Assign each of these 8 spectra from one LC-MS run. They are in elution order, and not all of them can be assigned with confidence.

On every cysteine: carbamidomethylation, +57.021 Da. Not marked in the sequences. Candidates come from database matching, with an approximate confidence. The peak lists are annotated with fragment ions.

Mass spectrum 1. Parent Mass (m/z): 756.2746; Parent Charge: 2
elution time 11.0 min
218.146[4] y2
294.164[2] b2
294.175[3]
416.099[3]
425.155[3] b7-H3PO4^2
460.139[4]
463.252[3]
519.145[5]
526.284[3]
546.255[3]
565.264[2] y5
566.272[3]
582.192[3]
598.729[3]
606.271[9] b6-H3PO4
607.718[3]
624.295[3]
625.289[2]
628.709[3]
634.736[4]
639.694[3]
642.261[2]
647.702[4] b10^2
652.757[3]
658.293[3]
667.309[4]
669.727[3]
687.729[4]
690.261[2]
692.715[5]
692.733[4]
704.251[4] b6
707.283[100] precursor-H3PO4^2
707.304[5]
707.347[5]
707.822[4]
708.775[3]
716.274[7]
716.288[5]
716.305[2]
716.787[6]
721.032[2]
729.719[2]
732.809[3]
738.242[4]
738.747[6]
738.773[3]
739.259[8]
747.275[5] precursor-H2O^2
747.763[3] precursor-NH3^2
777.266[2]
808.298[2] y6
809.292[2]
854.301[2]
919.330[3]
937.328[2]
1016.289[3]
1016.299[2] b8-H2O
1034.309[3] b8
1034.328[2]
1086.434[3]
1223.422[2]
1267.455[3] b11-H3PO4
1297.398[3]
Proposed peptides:
* HRGS(+79.97)ADY(+79.97)SMEAK (99%)
Modified residues: phosphorylation on S4 and phosphorylation on Y7 | Intensity explained: 46% | Backbone bonds with an ion: 5 of 11 | From protein: Transducin-like enhancer protein 3 (TLE3, Q04726) | Neutral mass: 1510.535 Da | Order taken from the database: H1-R2, G3-D6, M9-E10, A11-K12

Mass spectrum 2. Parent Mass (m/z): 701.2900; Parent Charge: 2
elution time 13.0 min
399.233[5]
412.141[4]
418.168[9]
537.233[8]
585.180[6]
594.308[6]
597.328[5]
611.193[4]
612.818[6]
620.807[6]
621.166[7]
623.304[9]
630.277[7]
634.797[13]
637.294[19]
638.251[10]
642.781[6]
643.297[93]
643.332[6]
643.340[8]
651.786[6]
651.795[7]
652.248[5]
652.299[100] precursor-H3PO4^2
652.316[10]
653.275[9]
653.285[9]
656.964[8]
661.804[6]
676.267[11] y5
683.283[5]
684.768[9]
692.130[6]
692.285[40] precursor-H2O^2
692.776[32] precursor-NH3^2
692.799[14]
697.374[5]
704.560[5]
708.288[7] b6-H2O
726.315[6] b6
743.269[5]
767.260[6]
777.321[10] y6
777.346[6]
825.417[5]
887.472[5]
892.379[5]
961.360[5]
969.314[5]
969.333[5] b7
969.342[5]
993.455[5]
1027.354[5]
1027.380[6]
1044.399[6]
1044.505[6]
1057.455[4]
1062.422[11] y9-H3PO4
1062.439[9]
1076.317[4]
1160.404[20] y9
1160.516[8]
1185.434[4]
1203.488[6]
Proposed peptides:
* KLSS(+79.97)ETY(+79.97)SQAK (45%)
* KLS(+79.97)SETY(+79.97)SQAK (35%)
From protein: RNA cytosine C(5)-methyltransferase NSUN2 (NSUN2, Q08J23) | Neutral mass: 1400.565 Da

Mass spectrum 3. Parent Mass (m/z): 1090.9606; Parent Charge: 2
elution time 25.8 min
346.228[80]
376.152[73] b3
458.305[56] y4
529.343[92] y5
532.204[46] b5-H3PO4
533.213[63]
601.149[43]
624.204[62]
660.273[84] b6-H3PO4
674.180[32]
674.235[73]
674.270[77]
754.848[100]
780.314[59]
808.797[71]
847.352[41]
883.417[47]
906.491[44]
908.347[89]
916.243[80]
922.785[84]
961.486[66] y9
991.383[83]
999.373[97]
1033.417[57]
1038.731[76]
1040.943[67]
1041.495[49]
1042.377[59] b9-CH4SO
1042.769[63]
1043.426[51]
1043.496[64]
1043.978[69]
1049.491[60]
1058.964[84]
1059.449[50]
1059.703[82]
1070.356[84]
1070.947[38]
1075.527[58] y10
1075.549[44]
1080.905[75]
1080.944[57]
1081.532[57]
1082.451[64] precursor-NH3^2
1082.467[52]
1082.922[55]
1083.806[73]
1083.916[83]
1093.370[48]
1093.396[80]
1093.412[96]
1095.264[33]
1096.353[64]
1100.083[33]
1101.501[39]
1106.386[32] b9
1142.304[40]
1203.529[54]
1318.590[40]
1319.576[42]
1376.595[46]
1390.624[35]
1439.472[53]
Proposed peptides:
* IM(+15.99)DSS(+79.97)QNAYNEDTSALVAR (55%)
* IM(+15.99)DS(+79.97)SQNAYNEDTSALVAR (20%)
* IM(+15.99)DSSQNAY(+79.97)NEDTSALVAR (15%)
From protein: DNA replication complex GINS protein PSF3 (GINS3, Q9BRX5) | Neutral mass: 2179.907 Da

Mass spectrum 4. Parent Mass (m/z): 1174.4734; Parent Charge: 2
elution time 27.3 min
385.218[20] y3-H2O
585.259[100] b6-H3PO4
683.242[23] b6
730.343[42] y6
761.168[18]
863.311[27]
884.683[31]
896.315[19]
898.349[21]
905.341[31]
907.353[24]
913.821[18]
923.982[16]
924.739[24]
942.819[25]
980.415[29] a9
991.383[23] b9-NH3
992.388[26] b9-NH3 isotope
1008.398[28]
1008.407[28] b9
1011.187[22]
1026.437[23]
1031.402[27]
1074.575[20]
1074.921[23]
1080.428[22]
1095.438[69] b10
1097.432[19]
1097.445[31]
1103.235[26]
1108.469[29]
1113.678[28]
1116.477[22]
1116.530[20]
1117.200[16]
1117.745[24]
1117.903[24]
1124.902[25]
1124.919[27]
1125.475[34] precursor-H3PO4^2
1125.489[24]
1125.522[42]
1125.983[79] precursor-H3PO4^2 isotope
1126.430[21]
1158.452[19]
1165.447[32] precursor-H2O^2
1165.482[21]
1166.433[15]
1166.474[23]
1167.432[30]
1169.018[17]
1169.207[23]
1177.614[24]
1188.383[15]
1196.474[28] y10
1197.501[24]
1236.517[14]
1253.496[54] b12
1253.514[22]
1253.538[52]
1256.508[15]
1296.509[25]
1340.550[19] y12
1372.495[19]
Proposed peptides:
* S(+79.97)LSNSNPDISGTPTS(+79.97)PDDEVR (50%)
* SLSNS(+79.97)NPDISGTPTS(+79.97)PDDEVR (25%)
* SLS(+79.97)NSNPDISGTPTS(+79.97)PDDEVR (10%)
From protein: Dedicator of cytokinesis protein 7 (DOCK7, Q96N67) | Neutral mass: 2346.932 Da

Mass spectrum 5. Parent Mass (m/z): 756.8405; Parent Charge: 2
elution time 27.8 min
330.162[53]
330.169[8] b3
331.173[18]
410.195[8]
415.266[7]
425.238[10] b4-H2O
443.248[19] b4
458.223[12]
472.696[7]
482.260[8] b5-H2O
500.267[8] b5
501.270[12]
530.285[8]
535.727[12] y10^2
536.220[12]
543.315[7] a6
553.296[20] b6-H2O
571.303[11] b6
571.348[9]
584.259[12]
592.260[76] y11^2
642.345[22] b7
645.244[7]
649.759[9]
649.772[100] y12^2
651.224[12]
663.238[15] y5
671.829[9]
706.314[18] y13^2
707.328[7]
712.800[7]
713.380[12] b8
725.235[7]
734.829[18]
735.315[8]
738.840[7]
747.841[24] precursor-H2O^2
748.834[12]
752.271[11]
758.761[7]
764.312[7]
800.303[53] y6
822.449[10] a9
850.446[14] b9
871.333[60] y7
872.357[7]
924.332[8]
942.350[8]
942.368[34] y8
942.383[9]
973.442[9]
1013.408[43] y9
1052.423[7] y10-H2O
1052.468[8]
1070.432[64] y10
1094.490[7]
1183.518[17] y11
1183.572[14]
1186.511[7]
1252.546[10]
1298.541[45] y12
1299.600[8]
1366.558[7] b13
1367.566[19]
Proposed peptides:
* TIDLGAAAHY(+79.97)TGDK (99%)
Modified residues: phosphorylation on Y10 | Intensity explained: 65% | Backbone bonds with an ion: 10 of 13 | From protein: Clathrin interactor 1 (CLINT1, Q14677) | Neutral mass: 1511.666 Da | Order taken from the database: Y10-D13

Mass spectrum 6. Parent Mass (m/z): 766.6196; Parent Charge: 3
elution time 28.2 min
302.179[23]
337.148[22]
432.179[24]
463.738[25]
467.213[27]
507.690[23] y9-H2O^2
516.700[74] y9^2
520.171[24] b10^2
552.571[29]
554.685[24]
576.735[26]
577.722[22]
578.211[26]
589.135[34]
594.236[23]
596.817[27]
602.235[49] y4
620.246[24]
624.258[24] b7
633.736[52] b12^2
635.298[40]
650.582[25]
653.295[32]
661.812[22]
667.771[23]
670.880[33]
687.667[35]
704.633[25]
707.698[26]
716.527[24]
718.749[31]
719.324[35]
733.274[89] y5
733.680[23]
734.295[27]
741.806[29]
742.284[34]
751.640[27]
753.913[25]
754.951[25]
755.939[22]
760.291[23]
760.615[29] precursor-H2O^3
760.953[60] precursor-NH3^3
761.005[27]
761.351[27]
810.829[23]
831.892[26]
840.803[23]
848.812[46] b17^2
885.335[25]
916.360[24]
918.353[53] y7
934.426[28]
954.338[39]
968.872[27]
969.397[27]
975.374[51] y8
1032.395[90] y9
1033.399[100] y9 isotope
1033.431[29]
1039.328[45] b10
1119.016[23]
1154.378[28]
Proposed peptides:
* HSMGPGGY(+79.97)GDNLGGGQMY(+79.97)SPR (80%)
* HSMGPGGY(+79.97)GDNLGGGQMYS(+79.97)PR (10%)
From protein: Pre-B-cell leukemia transcription factor 2 (PBX2, P40425) | Neutral mass: 2296.837 Da

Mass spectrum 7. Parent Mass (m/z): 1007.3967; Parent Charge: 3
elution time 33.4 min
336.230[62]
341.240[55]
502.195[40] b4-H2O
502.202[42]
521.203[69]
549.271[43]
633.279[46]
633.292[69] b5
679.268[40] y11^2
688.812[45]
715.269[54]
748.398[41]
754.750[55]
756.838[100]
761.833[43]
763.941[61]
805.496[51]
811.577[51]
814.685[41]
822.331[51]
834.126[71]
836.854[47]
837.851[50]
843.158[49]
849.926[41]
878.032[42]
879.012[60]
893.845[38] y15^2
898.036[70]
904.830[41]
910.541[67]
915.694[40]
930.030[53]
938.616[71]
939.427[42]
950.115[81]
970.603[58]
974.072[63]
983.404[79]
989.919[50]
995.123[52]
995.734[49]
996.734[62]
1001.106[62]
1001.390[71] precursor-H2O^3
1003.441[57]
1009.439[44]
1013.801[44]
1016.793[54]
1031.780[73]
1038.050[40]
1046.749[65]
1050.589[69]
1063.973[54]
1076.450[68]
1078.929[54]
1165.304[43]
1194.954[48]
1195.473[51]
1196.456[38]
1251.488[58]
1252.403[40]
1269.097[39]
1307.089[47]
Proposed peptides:
* EFDQLDQENDDGWAGAHEEVDY(+79.97)TEK (60%)
Neutral mass: 3019.168 Da

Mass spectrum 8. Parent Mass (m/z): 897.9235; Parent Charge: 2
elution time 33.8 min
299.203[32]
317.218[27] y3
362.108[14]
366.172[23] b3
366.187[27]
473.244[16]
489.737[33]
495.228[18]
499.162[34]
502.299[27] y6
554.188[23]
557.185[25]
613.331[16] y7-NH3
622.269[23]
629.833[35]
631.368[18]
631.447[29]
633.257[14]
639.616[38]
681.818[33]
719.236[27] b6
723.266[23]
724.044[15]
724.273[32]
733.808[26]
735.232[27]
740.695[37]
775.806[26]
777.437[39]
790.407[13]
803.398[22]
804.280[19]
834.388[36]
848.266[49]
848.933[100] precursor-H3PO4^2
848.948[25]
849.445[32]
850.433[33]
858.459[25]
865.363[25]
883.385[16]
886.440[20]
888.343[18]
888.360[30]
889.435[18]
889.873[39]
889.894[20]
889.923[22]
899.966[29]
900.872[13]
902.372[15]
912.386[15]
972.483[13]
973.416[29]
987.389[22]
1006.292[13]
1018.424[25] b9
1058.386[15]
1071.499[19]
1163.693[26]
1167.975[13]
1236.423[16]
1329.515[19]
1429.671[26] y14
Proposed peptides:
* HEVS(+79.97)GETVVFQGGALGK (65%)
* HEVSGET(+79.97)VVFQGGALGK (25%)
From protein: Proteasome adapter and scaffold protein ECM29 (ECPAS, Q5VYK3) | Neutral mass: 1793.832 Da

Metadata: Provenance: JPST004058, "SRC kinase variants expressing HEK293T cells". Organism of origin: Homo sapiens. Recorded for this sample: strain: HEK293T; material: cell lysate; extract: TiO2 phosphopeptide enrichment. Digestion of the proteins employed trypsin.